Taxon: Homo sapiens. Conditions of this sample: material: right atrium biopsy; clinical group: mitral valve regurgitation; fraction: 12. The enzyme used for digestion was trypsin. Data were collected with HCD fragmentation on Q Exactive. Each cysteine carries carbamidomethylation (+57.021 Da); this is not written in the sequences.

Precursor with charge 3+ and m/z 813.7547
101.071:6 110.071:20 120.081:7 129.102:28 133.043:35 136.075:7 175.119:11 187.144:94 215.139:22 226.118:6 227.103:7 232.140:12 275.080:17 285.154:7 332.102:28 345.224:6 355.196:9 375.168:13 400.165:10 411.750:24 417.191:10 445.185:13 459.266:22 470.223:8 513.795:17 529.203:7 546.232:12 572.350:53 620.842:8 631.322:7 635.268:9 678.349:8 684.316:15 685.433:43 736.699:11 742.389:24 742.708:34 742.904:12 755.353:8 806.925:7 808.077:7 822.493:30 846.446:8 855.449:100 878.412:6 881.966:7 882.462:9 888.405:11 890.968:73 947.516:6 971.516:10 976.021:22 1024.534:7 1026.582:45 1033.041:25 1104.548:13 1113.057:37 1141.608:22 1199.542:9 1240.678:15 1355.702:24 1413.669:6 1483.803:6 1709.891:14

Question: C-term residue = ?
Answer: R, that is, arginine.

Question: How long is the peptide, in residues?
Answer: Residue count: 22.

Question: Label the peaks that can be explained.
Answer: {"imm(H)": 110.07, "imm(F)": 120.08, "imm(C(cam))": 133.04, "y1": 175.12, "a2": 187.14, "b2": 215.14, "internal PE": 227.10, "y2": 232.14, "internal CN": 275.08, "internal NGI": 285.15, "internal CNG": 332.10, "y3": 345.22, "internal PEK": 355.20, "b3": 375.17, "y7 2+": 411.75, "internal ICNG": 445.19, "y4": 459.27, "internal PEKD": 470.22, "y9 2+": 513.80, "b5-NH3": 529.20, "b5": 546.23, "y5": 572.35, "y11 2+": 620.84, "y12 2+": 678.35, "internal PEKDVD": 684.32, "y6": 685.43, "y14 2+": 806.93, "precursor-NH3 3+": 808.08, "y7": 822.49, "y15-H2O 2+": 846.45, "y15 2+": 855.45, "y16-H2O 2+": 881.97, "y16-NH3 2+": 882.46, "y16 2+": 890.97, "y17 2+": 947.52, "y18 2+": 976.02, "y19-NH3 2+": 1024.53, "y9": 1026.58, "y19 2+": 1033.04, "b20 2+": 1104.55, "y20 2+": 1113.06, "y10": 1141.61, "y11": 1240.68, "y12": 1355.70, "b13": 1413.67, "y13": 1483.80, "y15": 1709.89}

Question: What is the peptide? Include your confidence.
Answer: TICNGIAPEKDVDGFHIINIGR, confident

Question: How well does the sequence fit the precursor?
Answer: Error in ppm: +1.9 (calculated m/z 813.7532).

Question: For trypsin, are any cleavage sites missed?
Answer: 1, on the C-terminal side of K10.

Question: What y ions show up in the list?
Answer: y1, y2, y3, y4, y5, y6, y7, y9, y10, y11, y12, y13, y14, y15, y16, y17, y18, y19 and y20.

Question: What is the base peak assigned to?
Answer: The peak at m/z 855.449 is the ion y15 2+, which here means the last 15 residues (PEKDVDGFHIINIGR), charge 2+.